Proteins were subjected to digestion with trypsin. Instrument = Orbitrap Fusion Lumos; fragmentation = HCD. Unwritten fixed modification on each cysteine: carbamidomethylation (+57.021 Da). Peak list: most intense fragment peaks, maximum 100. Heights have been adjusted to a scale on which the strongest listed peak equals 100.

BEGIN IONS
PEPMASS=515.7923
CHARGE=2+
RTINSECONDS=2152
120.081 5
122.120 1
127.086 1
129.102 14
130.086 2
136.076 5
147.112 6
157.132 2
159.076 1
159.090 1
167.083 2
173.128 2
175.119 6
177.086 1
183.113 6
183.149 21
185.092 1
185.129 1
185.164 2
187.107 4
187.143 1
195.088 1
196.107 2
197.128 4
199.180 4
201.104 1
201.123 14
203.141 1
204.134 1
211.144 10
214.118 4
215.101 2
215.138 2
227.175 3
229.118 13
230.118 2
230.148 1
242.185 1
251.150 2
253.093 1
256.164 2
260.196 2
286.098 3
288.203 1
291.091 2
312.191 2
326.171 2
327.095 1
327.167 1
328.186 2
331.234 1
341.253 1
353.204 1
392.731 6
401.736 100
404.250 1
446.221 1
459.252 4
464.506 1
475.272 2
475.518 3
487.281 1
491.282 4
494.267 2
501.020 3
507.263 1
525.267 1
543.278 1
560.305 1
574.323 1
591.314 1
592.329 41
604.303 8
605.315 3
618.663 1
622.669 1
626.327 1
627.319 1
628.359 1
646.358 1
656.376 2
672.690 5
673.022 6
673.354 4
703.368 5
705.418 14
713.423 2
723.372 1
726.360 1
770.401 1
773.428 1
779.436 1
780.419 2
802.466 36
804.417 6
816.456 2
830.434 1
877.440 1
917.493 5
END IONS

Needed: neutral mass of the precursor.
Subtract 1.00728 from the m/z and multiply the result by 2: 1029.570 Da.

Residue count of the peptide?
Residue count: 10.

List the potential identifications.
LDPITSSGIK (prob. 99%)

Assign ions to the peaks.
* 147.112 = y1
* 260.196 = y2
* 404.250 = y4
* 491.282 = y5
* 592.329 = y6
* 705.418 = y7
* 802.466 = y8
* 401.736 = y8^2
* 917.493 = y9
* 459.252 = y9^2
* 229.118 = b2
* 326.171 = b3
* 129.102 = y1-18
* 130.086 = y1-17
* 242.185 = y2-18
* 574.323 = y6-18
* 392.731 = y8-18^2
* 201.123 = a2
* 183.149 = PI-28 internal
* 187.143 = IT-28 internal
* 197.128 = IT-18 internal
* 211.144 = PI internal
* 215.138 = IT internal
* 312.191 = PIT internal
* 543.278 = PITSSG internal

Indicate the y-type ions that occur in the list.
y1, y2, y4, y5, y6, y7, y8 and y9.